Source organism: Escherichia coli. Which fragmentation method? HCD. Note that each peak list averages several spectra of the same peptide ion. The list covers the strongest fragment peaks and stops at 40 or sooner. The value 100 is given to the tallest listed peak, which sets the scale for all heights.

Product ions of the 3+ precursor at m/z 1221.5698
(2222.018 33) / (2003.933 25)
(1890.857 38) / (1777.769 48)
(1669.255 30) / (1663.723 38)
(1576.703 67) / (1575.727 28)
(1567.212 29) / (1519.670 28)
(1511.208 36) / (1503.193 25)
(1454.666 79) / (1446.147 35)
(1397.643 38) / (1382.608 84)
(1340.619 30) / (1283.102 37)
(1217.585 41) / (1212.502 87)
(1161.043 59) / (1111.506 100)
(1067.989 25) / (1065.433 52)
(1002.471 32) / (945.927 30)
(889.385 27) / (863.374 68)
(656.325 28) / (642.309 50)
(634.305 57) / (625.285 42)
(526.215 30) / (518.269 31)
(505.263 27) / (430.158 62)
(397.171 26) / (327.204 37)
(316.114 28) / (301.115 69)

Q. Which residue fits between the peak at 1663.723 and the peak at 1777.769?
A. The residue mass of asparagine (N) is 114.043, which matches the gap of 114.046.

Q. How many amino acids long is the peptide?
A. Residues: 33.

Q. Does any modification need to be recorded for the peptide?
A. Nope.

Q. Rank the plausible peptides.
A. VLNGEEINNDMLVSMLLNSGHGIFSDNDEQETK (0.99)

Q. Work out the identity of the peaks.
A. 505.26 y4, 634.31 y5, 863.37 y7, 1065.43 y9, 1212.50 y10, 1382.61 y12, 1519.67 y13, 1576.70 y14, 1663.72 y15, 1777.77 y16, 889.39 y16(2+), 1890.86 y17, 945.93 y17(2+), 2003.93 y18, 1002.47 y18(2+), 1067.99 y19(2+), 2222.02 y20, 1111.51 y20(2+), 1161.04 y21(2+), 1217.59 y22(2+), 1283.10 y23(2+), 1340.62 y24(2+), 1397.64 y25(2+), 1454.67 y26(2+), 1511.21 y27(2+), 1575.73 y28(2+), 327.20 b3, 642.31 b6, 1446.15 y26-NH3(2+), 1567.21 y28-NH3(2+), 625.29 b6-NH3, 301.12 NGE internal, 316.11 GEE internal, 430.16 NGEE internal

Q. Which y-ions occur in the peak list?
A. y4, y5, y7, y9, y10, y12, y13, y14, y15, y16, y17, y18, y19, y20, y21, y22, y23, y24, y25, y26, y27 and y28.

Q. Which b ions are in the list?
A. b3 and b6.

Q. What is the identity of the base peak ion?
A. m/z 1111.506 = y20(2+); the last 20 residues (SMLLNSGHGIFSDNDEQETK), charge 2+.